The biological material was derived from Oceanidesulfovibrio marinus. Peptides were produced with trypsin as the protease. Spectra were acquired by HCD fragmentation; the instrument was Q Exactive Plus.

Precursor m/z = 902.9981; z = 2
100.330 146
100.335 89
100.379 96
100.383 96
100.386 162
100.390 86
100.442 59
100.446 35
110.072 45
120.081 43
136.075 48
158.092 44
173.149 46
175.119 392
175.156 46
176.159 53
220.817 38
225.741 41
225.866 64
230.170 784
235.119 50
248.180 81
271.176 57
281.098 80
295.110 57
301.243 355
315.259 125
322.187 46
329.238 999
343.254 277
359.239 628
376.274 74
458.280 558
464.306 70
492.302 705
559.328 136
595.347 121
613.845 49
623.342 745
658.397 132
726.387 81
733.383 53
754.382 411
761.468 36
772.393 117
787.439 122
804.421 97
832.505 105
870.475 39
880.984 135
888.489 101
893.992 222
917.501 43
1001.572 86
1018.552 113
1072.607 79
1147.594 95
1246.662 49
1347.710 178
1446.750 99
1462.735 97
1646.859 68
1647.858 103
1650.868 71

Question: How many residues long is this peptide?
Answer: It has 15 residues.

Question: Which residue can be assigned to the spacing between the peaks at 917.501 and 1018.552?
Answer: Subtraction gives 101.051, which matches the residue mass of threonine (T) (101.048).

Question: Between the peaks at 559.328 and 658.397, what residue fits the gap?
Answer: Peak-to-peak difference 99.069; matches valine (V), residue mass 99.068.

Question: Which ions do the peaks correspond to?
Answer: {"y1 +R": 175.119, "y3 +AL": 359.239, "y7": 733.383, "y8 +A": 804.421, "y9 +I": 917.501, "y10 +T": 1018.552, "y11 +E": 1147.594, "y12 +V": 1246.662, "y13 +T": 1347.710, "y14 +D": 1462.735, "b1 +[TMT6plex]-L": 343.254, "b2 +D": 458.280, "b3 +T": 559.328, "b4 +V": 658.397, "b5 +E": 787.439, "b6 +T": 888.489, "b7 +I": 1001.572, "b8 +A": 1072.607, "b12": 1446.750, "y1-17": 158.092, "y2-17": 271.176, "b6-18": 870.475, "a1": 315.259, "prec-18^2+": 893.992, "intact tag": 230.170}

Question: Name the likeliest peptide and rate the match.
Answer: [TMT6plex]-LDTVETIATASDALR
Assignment confidence: confident, 99%

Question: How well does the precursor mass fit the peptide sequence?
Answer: The calculated m/z is 902.9963, so the error is +2.0 ppm.

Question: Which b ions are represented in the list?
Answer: b1, b2, b3, b4, b5, b6, b7, b8 and b12.